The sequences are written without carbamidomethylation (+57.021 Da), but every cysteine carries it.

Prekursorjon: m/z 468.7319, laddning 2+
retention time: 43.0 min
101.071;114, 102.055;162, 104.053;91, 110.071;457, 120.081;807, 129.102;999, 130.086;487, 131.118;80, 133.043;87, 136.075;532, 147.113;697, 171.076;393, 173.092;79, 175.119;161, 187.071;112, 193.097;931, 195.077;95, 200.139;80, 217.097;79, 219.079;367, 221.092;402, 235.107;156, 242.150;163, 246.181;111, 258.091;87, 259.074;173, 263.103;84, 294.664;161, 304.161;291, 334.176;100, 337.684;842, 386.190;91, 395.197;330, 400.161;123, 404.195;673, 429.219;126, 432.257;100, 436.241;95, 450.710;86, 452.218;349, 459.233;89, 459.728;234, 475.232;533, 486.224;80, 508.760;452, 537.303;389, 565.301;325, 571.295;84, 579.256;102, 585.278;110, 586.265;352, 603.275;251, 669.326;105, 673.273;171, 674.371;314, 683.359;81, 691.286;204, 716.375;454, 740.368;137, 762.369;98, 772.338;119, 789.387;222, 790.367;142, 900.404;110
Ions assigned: 129.10 is y1-H2O | 337.68 is y6 2+ | 120.08 is immonium F | 147.11 is y1 | 130.09 is y1-NH3 | 110.07 is immonium H | 537.30 is y5 | 395.20 is y7 2+ | 674.37 is y6 | 459.73 is precursor-H2O 2+ | 789.39 is y7 | 691.29 is b6 | 673.27 is b6-H2O | 235.11 is a2 | 400.16 is b3 | 772.34 is b7-H2O | 246.18 is y2 | 334.18 is internal FSV | 386.19 is y7-H2O 2+ | 263.10 is b2
Peptide: FDHGFSVK
Reliability: near certain
Elemental formula: C44H61N11O12; Bond coverage: 5 of 7; Stretches of unproven order: G4-S6

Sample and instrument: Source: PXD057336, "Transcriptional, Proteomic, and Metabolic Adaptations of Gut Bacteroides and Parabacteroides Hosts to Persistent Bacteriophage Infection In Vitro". Digestion was done with trypsin. Spectra from Orbitrap Exploris 480, fragmentation method HCD.